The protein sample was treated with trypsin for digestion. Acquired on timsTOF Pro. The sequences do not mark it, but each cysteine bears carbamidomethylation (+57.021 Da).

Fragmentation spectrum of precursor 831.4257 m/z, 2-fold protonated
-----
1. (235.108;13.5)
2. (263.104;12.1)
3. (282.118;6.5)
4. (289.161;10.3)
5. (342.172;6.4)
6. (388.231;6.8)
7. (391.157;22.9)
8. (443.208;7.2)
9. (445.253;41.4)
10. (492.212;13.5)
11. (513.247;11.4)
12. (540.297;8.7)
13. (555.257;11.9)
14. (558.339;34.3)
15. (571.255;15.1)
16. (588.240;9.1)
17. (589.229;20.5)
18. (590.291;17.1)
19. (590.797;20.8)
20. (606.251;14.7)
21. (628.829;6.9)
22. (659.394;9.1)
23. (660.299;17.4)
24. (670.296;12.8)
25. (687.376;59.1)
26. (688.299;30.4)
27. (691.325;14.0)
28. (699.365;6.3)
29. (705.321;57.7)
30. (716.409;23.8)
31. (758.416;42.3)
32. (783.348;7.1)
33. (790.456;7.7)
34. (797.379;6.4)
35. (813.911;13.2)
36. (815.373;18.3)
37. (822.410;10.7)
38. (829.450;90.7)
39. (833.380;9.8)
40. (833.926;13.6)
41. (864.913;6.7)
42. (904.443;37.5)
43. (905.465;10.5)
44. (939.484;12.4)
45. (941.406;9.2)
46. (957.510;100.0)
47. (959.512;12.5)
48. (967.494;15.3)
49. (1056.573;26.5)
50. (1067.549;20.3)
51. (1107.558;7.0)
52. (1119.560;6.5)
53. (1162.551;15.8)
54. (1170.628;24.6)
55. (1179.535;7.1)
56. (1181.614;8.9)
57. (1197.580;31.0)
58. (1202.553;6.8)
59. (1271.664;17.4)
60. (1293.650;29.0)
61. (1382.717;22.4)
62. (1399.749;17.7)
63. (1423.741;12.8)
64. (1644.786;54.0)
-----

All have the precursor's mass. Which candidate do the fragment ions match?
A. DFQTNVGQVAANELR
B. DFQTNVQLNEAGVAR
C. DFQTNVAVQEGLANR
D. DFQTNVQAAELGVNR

Candidate D.

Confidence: 0.90
Peak labels:
mz,ion
235.11,a2
263.10,b2
289.16,y2
388.23,y3
391.16,b3
445.25,y4
492.21,b4
558.34,y5
588.24,b5-18
589.23,b5-17
606.25,b5
687.38,y6
688.30,b6-17
705.32,b6
758.42,y7
815.37,b7-18
822.41,precursor-18^2+
829.45,y8
833.38,b7
939.48,y9-18
957.51,y9
1056.57,y10
1170.63,y11
1271.66,y12
1382.72,y13-17
1399.75,y13
Probable co-eluting peptide: KDSIHTDDLATIIYTSGTTGRPK/3 at m/z 830.77, with y7 716.41, b7 797.38, y10 1067.55, b11 1197.58, b13 1423.74